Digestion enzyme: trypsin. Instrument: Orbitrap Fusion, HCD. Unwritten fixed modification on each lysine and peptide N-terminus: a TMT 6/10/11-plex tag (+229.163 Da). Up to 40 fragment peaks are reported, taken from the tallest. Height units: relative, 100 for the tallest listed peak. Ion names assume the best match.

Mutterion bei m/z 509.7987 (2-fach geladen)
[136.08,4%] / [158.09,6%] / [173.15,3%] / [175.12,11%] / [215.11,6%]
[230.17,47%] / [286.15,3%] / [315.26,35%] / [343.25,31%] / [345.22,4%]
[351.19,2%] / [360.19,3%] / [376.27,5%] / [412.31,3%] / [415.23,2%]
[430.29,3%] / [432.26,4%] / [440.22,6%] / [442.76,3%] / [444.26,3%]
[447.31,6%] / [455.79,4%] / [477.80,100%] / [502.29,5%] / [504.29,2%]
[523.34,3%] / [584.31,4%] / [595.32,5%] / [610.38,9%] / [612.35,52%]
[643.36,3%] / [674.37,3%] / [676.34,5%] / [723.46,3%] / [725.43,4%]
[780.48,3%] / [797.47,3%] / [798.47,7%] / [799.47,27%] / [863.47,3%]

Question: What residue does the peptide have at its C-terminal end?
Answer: R = arginine.

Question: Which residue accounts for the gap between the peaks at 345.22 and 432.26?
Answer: With a residue mass of 87.03, serine (S) matches the gap of 87.04.

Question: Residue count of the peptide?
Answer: Length: 7 residues.

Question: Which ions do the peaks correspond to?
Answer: y1-NH3 (158.09); y1 (175.12); y2-NH3 (215.11); tag ion (230.17); a1 (315.26); b1 (343.25); y3 (345.22); a2 (412.31); y4-NH3 (415.23); y4 (432.26); parent-CH4SO 2+ (477.80); b3-CH4SO (523.34); b4-CH4SO (610.38); y6-CH4SO (612.35); b4 (674.37); y6 (676.34); b5-CH4SO (723.46); b6-CH4SO (780.48)

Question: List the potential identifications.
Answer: {"IPM(ox)SLGR": "almost certain, 99%"}

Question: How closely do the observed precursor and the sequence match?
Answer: Theoretical m/z 509.7995; mass error -1.5 ppm.

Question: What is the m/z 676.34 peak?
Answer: The signal at m/z 676.34 corresponds to y6, namely the last 6 residues (PMSLGR), charge 1+.

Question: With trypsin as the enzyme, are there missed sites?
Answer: There are none.

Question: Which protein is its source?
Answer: Phenoloxidase 2 (PPO2, Q9V521), residues 71 to 77.